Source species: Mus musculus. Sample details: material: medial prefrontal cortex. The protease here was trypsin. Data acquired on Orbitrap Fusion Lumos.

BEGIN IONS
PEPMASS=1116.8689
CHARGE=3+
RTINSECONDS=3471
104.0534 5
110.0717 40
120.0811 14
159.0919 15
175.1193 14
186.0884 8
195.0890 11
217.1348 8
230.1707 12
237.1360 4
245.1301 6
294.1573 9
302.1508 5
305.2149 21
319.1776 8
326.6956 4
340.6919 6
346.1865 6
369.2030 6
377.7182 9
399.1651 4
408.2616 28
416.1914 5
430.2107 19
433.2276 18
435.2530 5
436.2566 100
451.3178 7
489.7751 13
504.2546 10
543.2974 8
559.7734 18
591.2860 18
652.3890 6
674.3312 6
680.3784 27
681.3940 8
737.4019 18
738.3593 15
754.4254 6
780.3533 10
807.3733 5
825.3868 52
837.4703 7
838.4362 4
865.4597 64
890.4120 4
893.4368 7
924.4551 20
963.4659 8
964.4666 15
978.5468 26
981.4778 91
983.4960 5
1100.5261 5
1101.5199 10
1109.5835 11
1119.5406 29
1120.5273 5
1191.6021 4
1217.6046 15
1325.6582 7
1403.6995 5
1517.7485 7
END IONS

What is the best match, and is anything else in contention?
(tmtpro)-MPFGQLMSEFGGSGTGGWVHGVSFSASGNR 0.99

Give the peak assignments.
M immonium 104.0534
H immonium 110.0717
F immonium 120.0811
W immonium 159.0919
y1 175.1193
internal GQ 186.0884
internal HG 195.0890
internal PF-CO 217.1348
internal VH 237.1360
internal PF 245.1301
internal VHG 294.1573
internal PFG 302.1508
cleaved tag 305.2149
y3 346.1865
a1 408.2616
y4-NH3 416.1914
internal PFGQ 430.2107
b1 436.2566
y5 504.2546
internal PFGQL 543.2974
y11²⁺ 559.7734
y6 591.2860
a3 652.3890
internal PFGQLM 674.3312
b3 680.3784
b4 737.4019
y7 738.3593
y8-H2O 807.3733
y8 825.3868
a5 837.4703
b5 865.4597
y27³⁺ 890.4120
y9 924.4551
y10-H2O 963.4659
b6 978.5468
y10 981.4778
y11-H2O 1100.5261
y11-NH3 1101.5199
b7 1109.5835
y23²⁺ 1120.5273
y12 1217.6046
b9 1325.6582
y13 1403.6995
y15 1517.7485